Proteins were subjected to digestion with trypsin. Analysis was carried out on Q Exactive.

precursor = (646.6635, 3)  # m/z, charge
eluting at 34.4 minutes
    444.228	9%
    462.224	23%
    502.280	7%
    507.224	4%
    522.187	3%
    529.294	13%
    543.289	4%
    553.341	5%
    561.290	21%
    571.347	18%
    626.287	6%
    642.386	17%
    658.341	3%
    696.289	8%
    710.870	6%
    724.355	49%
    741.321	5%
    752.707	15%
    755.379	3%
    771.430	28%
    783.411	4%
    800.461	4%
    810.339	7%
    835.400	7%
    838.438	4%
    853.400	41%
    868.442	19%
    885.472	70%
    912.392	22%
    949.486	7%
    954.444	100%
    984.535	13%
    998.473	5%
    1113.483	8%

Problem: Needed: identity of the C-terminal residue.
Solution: Lysine (K).

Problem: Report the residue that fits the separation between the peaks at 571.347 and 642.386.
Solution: They sit 71.039 apart, and that matches alanine (A) (residue mass 71.037).

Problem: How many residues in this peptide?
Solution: 17 residues.

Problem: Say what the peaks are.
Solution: 462.224 is y4 | 561.290 is y5 | 724.355 is y6 | 853.400 is y7 | 954.444 is y8 | 571.347 is b5 | 642.386 is b6 | 771.430 is b7 | 885.472 is b8 | 984.535 is b9 | 543.289 is b10++ | 553.341 is b5-H2O | 868.442 is b8-NH3

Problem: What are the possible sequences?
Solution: KTLDIAENVTEYVDEAK
Chance of being right: 99%

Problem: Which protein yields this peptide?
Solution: UPF0496 protein At3g28290 (At3g28290, P0DI78), residues 107 to 123 (not unique: other genes encoding it, 2).